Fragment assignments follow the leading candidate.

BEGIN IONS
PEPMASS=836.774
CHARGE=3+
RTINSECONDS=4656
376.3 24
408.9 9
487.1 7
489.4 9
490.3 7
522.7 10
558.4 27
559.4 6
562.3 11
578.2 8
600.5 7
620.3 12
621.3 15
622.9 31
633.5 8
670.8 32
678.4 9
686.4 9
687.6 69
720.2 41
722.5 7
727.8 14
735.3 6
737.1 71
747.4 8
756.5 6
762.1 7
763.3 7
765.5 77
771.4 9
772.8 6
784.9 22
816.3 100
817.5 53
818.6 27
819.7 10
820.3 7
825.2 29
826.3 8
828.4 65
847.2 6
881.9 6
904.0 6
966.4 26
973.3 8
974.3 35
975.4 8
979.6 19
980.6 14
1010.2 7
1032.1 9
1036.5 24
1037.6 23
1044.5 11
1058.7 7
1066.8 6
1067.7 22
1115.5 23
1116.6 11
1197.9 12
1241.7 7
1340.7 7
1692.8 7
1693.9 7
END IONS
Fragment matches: y(1) at 376.3, y(2) at 489.4, y(3) at 620.3, y(5) at 816.3, y(5)^2 at 408.9, y(6) at 979.6, y(7) at 1036.5, b(7) at 973.3, b(8) at 1044.5, b(8)^2 at 522.7, b(9) at 1115.5, b(9)^2 at 558.4, b(10)^2 at 622.9, b(11)^2 at 687.6, b(12)^2 at 737.1, b(13)^2 at 765.5, b(14) at 1692.8, b(14)^2 at 847.2, y(16)-H2O^2 at 966.4, b(11)-H2O^2 at 678.4, b(12)-H2O^2 at 727.8, b(13)-H2O^2 at 756.5, y(5) M+1 at 817.5, y(6) M+1 at 980.6, b(9) M+1 at 1116.6, b(14) M+1 at 1693.9
Match: [+229.1629]-DVDDGLQ[+0.9840]AAEEVGYPVMIK[+229.1629]
Assignment confidence: 90%
PTMs: a TMT 6/10/11-plex tag on the N-terminus, deamidation on Q7 and a TMT 6/10/11-plex tag on K19
Molecular formula: C105[13C]8H180N22[15N]2O37S
Intensity explained: 56%
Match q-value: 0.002
Source protein: Acetyl-CoA carboxylase 1 (ACACA, Q13085)
Protein positions: 293-311

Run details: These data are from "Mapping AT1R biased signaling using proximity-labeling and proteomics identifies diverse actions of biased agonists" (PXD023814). Taxon: Homo sapiens. Sample details: material: cells (streptavidin-enriched proximity-labeled proteins); genotype: doxycycline-inducible AT1R-APEX overexpression; extract: biotin-streptavidin enrichment; method: TMT multiplexed labeling, Orbitrap. Digest: trypsin. These are CID spectra. Fragments were measured at unit resolution, so match them within 0.5 m/z.